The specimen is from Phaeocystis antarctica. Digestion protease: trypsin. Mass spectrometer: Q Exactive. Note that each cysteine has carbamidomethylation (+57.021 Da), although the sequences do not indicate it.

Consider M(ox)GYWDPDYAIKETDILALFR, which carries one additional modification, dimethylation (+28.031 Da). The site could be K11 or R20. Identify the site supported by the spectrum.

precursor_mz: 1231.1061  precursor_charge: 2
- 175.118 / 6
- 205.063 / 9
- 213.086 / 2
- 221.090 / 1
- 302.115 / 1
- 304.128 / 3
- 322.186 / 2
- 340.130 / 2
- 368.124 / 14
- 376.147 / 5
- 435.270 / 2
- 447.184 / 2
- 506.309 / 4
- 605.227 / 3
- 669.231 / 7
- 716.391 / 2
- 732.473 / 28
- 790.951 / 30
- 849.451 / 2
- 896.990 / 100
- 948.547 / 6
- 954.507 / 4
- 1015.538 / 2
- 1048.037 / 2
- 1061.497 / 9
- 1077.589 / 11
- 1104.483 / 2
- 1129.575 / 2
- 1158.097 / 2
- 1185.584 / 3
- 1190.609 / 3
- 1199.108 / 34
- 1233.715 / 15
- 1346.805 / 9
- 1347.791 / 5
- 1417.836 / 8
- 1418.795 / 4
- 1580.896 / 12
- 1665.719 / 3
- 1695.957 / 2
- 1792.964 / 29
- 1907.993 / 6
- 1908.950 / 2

Take y(1) at 175.118, y(6) at 732.473 and y(9) at 1077.589: this evidence fits K11 and not R20. The residue carrying it is K11: M(ox)GYWDPDYAIK(me2)ETDILALFR.

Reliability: probable, 90%
Peak labels:
ion	m/z
y(1)	175.118
b(2)	205.063
internal-DP	213.086
internal-GY	221.090
internal-WD	302.115
b(3)-CH4SO	304.128
y(2)	322.186
a(3)	340.130
b(3)	368.124
internal-PDY	376.147
y(3)	435.270
internal-PDYA	447.184
y(4)	506.309
b(5)	669.231
internal-PDYAIK(me2)	716.391
y(6)	732.473
y(13)++	790.951
y(15)++	896.990
y(8)	948.547
y(16)++	954.507
y(9)	1077.589
p-CH4SO++	1199.108
y(10)	1233.715
y(11)	1346.805
y(12)	1417.836
y(13)	1580.896
y(15)	1792.964
y(16)	1907.993